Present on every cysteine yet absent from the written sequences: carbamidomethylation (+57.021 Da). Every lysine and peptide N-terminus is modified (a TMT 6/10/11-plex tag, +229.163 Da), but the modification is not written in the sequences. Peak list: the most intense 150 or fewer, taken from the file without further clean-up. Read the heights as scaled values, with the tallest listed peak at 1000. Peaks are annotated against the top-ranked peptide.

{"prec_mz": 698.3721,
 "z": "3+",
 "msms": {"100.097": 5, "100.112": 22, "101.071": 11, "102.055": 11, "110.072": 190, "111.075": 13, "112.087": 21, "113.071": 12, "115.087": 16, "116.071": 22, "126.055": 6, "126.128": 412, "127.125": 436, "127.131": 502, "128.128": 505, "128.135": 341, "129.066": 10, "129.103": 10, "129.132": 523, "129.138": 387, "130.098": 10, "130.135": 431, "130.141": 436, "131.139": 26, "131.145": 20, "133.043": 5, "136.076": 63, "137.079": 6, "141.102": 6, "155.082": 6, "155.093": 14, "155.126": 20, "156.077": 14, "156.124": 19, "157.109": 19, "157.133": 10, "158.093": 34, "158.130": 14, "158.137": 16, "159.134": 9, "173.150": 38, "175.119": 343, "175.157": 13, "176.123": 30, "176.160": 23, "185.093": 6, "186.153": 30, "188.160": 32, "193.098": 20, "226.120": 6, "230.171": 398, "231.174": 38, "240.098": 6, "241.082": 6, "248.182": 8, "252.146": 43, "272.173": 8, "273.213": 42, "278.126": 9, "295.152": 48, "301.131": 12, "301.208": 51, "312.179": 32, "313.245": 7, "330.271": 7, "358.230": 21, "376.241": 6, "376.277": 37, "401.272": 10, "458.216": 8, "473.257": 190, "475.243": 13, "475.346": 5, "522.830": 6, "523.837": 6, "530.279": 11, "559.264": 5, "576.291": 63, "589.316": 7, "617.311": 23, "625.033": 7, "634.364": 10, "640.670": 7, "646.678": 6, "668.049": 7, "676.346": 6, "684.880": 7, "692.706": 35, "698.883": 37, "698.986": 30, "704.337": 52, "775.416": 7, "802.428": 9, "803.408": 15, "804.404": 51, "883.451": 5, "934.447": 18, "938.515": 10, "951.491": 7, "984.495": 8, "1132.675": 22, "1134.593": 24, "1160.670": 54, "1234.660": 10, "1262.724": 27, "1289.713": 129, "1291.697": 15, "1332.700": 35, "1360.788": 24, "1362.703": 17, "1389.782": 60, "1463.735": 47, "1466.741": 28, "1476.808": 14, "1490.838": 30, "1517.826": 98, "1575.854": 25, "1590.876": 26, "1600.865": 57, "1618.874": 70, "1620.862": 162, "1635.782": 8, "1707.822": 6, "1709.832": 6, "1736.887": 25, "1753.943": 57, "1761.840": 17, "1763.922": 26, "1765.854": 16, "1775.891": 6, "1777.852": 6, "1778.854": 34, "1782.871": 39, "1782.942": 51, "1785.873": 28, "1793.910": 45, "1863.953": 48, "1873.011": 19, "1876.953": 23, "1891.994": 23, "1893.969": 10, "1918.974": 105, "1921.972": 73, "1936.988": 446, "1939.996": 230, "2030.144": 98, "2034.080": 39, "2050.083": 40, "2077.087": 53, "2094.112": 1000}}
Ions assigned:
mz,ion
175.119,y1 +R
312.179,y2 +H
475.243,y3 +Y
576.291,y4 +T
804.404,y6 +VE
1389.782,y9 +VKE
1476.808,y10 +S
1620.862,y12 +GS
301.208,b1 +A
358.230,b2 +G
473.257,b3 +D
530.279,b4 +G
617.311,b5 +S
704.337,b6 +S
803.408,b7 +V
1160.670,b8 +K
1289.713,b9 +E
1517.826,b11 +VE
1618.874,b12 +T
157.109,y1-18
158.093,y1-17
295.152,y2-17
458.216,y3-17
559.264,y4-17
1775.891,y14-17
1600.865,b12-18
1763.922,b13-18
951.491,b14-17^2+
273.213,a1
589.316,a5
676.346,a6
775.416,a7
1132.675,a8
1590.876,a12
692.706,precursor-17^3+
102.055,immonium E
110.072,immonium H
112.087,immonium R-17
136.076,immonium Y
230.171,whole tag
126.128,reporter
127.125,reporter
127.131,reporter
128.128,reporter
128.135,reporter
129.132,reporter
129.138,reporter
130.135,reporter
130.141,reporter
131.139,reporter
131.145,reporter
111.075,immonium H M+1
137.079,immonium Y M+1
176.123,y1 M+1
231.174,whole tag M+1
Candidate: AGDGSSVKEVETYHR
Match probability: 0.99
Runners-up: nothing close
Chemical formula: C84[13C]8H147N23[15N]2O30 | Share of listed intensity explained: 65% | Bonds covered: 13 of 14 | Species: Homo sapiens | Stretches of unproven order: V10-E11

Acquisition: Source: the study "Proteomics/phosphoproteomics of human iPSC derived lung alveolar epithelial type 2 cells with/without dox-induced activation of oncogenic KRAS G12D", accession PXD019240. Source species: Homo sapiens. Conditions of this sample: strain: iPSC line with NKX2-1 GFP and SFTPC tdTomato reporters; material: iPSC-derived alveolar epithelial type 2 cells; genotype: doxycycline-inducible KRAS G12D in AAVS1; extract: whole proteome; tmt mix: doxycycline vs vehicle. The protein sample was treated with trypsin for digestion. The experiment used Q Exactive HF-X as its mass spectrometer. Charge deconvolution was applied to those fragments whose charge was readable.